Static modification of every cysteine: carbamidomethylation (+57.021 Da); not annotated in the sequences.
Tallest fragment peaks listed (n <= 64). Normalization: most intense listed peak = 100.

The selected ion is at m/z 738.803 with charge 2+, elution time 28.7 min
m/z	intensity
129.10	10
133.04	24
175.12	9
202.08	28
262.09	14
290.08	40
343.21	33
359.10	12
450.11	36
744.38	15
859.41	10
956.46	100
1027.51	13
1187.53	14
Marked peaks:
133.04 a1
175.12 y1
262.09 a2
290.08 b2
343.21 y3
450.11 b3
744.38 y7
859.41 y8
956.46 y9
1027.51 y10
1187.53 y11
Candidate: CECAPDCAGLPAR (prob. 0.99)
Elemental formula: C57H93N19O21S3; Calculated monoisotopic mass: 1475.5956 Da; Share of listed intensity explained: 86%; Cleavages seen: 7 of 12; Source protein: Follistatin-related protein 3 (FSTL3, A0A8P0NLM7); Species: Canis lupus; Measured neutral mass: 1475.591 Da

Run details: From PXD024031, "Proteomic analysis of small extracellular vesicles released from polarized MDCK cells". The origin of the sample is Canis lupus familiaris. Conditions of this sample: strain: MDCK; material: small extracellular vesicles (100,000 g pellet) from conditioned medium; medium: culture medium without fetal bovine serum. Protein cleavage by trypsin. Tandem mass spectra were obtained on Q Exactive.